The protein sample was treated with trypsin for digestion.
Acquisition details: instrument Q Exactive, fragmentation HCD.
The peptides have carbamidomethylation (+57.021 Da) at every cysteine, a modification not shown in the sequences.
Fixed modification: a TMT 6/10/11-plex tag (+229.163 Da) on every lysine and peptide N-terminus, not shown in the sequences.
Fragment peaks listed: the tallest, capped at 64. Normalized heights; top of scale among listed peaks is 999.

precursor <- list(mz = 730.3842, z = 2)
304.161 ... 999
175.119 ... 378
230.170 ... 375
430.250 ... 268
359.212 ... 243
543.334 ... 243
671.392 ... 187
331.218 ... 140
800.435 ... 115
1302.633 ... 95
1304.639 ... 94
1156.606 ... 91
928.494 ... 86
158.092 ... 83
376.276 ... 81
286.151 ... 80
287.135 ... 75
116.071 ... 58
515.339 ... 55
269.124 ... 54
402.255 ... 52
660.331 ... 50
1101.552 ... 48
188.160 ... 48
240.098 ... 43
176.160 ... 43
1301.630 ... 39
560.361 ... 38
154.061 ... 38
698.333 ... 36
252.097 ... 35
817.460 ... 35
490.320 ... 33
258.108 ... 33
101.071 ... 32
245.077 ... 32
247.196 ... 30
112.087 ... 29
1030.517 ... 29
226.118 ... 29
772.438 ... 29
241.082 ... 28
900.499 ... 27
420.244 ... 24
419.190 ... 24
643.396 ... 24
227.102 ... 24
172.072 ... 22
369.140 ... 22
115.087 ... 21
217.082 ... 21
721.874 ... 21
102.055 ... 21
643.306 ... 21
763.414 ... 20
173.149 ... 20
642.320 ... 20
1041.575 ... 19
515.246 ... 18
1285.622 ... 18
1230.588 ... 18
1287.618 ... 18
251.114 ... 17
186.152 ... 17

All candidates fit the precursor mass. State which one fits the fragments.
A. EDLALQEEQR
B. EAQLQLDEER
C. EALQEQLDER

Candidate C: EALQEQLDER. How many b and y ions does each candidate match? 4 for A, 9 for B and 14 for C.

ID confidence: very strong
Peak assignments:
- 175.119: y1
- 304.161: y2
- 419.190: y3
- 660.331: y5
- 1030.517: y8
- 1101.552: y9
- 359.212: b1
- 430.250: b2
- 543.334: b3
- 671.392: b4
- 800.435: b5
- 928.494: b6
- 1041.575: b7
- 1156.606: b8
- 158.092: y1-NH3
- 286.151: y2-H2O
- 287.135: y2-NH3
- 515.246: y4-NH3
- 642.320: y5-H2O
- 643.306: y5-NH3
- 331.218: a1
- 402.255: a2
- 515.339: a3
- 643.396: a4
- 772.438: a5
- 900.499: a6
- 721.874: parent-NH3++
- 217.082: internal DE-CO
- 240.098: internal QE-H2O
- 245.077: internal DE
- 258.108: internal QE
- 101.071: imm. Q
- 102.055: imm. E
- 112.087: imm. R-NH3
- 230.170: tag ion